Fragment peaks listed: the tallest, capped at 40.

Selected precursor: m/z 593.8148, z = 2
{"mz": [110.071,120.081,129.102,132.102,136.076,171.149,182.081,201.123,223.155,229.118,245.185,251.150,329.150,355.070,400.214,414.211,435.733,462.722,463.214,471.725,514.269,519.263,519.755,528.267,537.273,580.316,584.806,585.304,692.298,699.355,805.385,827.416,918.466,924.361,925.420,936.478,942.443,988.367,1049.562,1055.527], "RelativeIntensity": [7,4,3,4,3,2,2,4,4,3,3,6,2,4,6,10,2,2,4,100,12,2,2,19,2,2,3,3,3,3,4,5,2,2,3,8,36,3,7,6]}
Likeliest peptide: HLREYQDLL
How sure: very strong, 99%
Competing matches: nothing close
Elemental formula: C53H83N15O16; Cleavages seen: 6 of 8; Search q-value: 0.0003; Neutral mass: 1185.615 Da; Order taken from the database: R3-Y5
Explained peaks: 110.071 [immonium H], 132.102 [y1], 136.076 [immonium Y], 201.123 [internal DL-CO], 223.155 [a2], 229.118 [internal DL], 245.185 [y2], 251.150 [b2], 414.211 [b6^2], 462.722 [b7-H2O^2], 463.214 [b7-NH3^2], 471.725 [b7^2], 519.263 [b4-NH3], 519.755 [b8-NH3^2], 528.267 [b8^2], 584.806 [precursor-H2O^2], 585.304 [precursor-NH3^2], 699.355 [b5], 827.416 [b6], 918.466 [y7-H2O], 925.420 [b7-NH3], 936.478 [y7], 942.443 [b7], 1049.562 [y8], 1055.527 [b8]

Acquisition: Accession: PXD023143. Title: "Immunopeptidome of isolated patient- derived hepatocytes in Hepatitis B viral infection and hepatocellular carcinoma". The sample was obtained from Homo sapiens. Experimental condition: extract: HLA-I bound peptides (immunoprecipitation). These peptides were analyzed without prior protease digestion. The fragmentation method was HCD, and the measurements were made on Orbitrap Fusion Lumos.